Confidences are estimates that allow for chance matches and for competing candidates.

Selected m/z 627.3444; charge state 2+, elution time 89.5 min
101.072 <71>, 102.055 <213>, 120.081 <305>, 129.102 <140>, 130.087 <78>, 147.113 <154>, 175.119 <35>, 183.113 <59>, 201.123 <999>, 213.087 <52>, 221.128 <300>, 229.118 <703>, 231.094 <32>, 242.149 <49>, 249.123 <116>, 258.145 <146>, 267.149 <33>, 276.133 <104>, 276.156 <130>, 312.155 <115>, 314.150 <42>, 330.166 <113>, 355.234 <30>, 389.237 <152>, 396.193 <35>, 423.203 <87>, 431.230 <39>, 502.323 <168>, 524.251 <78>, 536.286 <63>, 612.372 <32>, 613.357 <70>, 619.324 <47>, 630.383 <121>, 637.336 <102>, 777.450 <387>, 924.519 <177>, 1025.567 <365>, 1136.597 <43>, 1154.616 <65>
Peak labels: 147.113 [y1 +K], 276.156 [y2 +E], 389.237 [y3 +I], 502.323 [y4 +L], 630.383 [y5 +Q], 777.450 [y6 +F], 924.519 [y7 +F], 1025.567 [y8 +T], 1154.616 [y9 +E], 229.118 [b2 +VE], 330.166 [b3 +T], 129.102 [y1-H2O], 130.087 [y1-NH3], 258.145 [y2-H2O], 612.372 [y5-H2O], 613.357 [y5-NH3], 1136.597 [y9-H2O], 312.155 [b3-H2O], 201.123 [a2], 221.128 [int(TF-CO)], 242.149 [int(QL)], 249.123 [int(TF)], 276.133 [int(FQ)], 355.234 [int(QLI)], 396.193 [int(TFF)], 423.203 [int(FFQ)], 524.251 [int(TFFQ)], 536.286 [int(FFQL)], 101.072 [immonium Q], 102.055 [immonium E], 120.081 [immonium F]
Peptide: VETFFQLIEK - confident
Mods: none | Monoisotopic mass: 1252.6703 Da | Intensity explained: 93% | Bonds covered: 9 of 9 | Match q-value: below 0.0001 | Source protein: histidine kinase (MXAN_0461, Q1DF42) | Position in protein: 56-65 | Organism: Myxococcus xanthus | Residues the ladder does not order: none

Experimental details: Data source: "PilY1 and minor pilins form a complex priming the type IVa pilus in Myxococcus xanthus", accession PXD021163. Material from Myxococcus xanthus DK 1622 was analysed. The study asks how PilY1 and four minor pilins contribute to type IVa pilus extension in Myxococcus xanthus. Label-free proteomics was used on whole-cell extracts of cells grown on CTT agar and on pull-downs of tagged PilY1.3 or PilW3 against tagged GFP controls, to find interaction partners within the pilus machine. The digesting enzyme was trypsin. Spectrometer: Q Exactive.